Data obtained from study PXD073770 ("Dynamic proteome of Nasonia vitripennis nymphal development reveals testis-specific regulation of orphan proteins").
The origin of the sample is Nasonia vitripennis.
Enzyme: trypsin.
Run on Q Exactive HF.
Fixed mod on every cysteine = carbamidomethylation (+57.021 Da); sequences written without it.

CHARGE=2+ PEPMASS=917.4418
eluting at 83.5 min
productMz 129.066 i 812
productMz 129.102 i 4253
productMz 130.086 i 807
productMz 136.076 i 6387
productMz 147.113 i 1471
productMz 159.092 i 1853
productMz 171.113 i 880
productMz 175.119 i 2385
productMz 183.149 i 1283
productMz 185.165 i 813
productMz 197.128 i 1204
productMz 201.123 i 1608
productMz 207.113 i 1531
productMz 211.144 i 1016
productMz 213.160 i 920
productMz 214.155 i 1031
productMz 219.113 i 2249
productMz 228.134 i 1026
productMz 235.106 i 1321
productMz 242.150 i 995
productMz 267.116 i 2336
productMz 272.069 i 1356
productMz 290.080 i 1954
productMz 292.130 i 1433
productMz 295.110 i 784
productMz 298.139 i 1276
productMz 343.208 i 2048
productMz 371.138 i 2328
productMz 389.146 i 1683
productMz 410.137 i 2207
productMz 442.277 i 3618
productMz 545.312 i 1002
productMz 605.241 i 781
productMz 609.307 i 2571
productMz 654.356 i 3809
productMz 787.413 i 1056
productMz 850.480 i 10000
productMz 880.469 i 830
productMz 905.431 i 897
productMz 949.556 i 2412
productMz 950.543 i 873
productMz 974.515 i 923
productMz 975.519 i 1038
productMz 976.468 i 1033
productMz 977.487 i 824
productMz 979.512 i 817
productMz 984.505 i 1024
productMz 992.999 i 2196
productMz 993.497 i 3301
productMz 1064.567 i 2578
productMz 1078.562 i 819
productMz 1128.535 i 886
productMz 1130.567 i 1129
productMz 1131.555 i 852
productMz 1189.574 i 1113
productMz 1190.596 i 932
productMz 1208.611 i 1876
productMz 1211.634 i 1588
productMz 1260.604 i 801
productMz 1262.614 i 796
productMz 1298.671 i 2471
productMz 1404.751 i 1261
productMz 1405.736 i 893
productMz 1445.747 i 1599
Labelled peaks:
175.119,y1 +R
343.208,y3 +PA
442.277,y4 +V
654.356,y6 +PD
850.480,y8 +PV
949.556,y9 +V
1064.567,y10 +D
1211.634,y11 +F
1298.671,y12 +S
1445.747,y13 +F
290.080,b2 +EC
389.146,b3 +V
272.069,b2-18
371.138,b3-18
605.241,b5-18
Call: ECVFSFDVPVPDVPAR
Conf.: 0.99
Modifications: only the fixed ones; Chemical formula: C83H124N20O25S; Theoretical neutral mass: 1832.8767 Da; Share of listed intensity explained: 37%; Precursor neutral mass: 1832.869 Da